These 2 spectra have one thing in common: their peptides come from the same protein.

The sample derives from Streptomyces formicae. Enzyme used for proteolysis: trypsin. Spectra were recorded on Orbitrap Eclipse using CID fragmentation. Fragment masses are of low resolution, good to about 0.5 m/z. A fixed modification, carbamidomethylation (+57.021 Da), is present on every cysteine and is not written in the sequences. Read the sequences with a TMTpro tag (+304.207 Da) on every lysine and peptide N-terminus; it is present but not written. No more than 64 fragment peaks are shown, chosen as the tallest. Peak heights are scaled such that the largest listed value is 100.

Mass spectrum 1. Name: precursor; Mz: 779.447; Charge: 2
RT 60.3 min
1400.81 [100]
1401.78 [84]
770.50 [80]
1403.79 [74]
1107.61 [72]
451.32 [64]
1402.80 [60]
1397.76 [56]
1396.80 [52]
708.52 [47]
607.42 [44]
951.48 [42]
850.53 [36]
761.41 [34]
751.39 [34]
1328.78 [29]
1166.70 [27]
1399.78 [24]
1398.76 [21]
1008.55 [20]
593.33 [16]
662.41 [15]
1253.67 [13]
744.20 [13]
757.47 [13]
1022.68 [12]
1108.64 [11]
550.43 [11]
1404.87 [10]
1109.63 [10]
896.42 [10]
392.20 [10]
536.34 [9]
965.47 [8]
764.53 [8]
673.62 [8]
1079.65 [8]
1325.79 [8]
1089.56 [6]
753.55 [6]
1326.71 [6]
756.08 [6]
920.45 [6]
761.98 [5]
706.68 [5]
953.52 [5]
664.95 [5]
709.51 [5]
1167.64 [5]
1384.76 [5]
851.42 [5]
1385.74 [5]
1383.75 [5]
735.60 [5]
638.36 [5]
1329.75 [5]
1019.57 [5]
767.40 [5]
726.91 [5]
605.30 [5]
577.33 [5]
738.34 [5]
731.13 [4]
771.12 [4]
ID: SGSGWATGVK, 0.99
Peak labels: 392.20 [b1], 451.32 [y1], 536.34 [b3], 550.43 [y2], 593.33 [b4], 607.42 [y3], 708.52 [y4], 709.51 [y4 isotope], 761.41 [b5-H2O], 770.50 [prec-H2O^2+], 850.53 [b6], 851.42 [b6 isotope], 951.48 [b7], 965.47 [y6], 1008.55 [b8], 1022.68 [y7], 1079.65 [a9], 1089.56 [b9-H2O], 1107.61 [b9], 1108.64 [b9 isotope], 1109.63 [y8], 1166.70 [y9], 1167.64 [y9 isotope]

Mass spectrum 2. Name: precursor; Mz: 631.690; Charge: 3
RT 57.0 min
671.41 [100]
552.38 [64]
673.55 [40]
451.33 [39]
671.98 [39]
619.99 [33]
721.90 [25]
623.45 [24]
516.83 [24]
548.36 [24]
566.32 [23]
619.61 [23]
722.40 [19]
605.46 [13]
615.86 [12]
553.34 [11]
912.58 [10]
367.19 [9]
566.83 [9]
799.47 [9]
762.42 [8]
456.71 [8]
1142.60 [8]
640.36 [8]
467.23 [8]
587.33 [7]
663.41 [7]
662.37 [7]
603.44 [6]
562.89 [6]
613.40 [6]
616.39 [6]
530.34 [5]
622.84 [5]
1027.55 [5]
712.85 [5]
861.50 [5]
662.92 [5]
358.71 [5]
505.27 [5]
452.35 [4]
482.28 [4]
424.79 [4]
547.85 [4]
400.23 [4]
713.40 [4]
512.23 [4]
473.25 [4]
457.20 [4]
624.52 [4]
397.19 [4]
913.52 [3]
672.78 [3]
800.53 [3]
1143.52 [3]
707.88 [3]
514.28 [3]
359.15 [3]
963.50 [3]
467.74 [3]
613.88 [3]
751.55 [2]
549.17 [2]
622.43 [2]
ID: PAGTPALDDQATK, 0.99
Peak labels: 400.23 [b6^2+], 451.33 [y1], 452.35 [y1 isotope], 473.25 [b2], 514.28 [b8^2+], 530.34 [b3], 547.85 [y7^2+], 552.38 [y2], 553.34 [y2 isotope], 605.46 [y3-H2O], 613.40 [b4-H2O], 623.45 [y3], 624.52 [y3 isotope], 671.41 [b11^2+], 673.55 [y10-H2O^2+], 721.90 [b12^2+], 751.55 [y4], 799.47 [b6], 800.53 [b6 isotope], 912.58 [b7], 913.52 [b7 isotope], 963.50 [y6-H2O], 1027.55 [b8], 1142.60 [b9], 1143.52 [b9 isotope]

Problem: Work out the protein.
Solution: Alkaline phosphatase (KY5_4199c, A0A291QCJ4).

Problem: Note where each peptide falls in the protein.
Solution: SGSGWATGVK (112-121), PAGTPALDDQATK (298-310).

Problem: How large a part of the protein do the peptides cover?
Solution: They cover 5% of the protein, 23 of its 461 residues.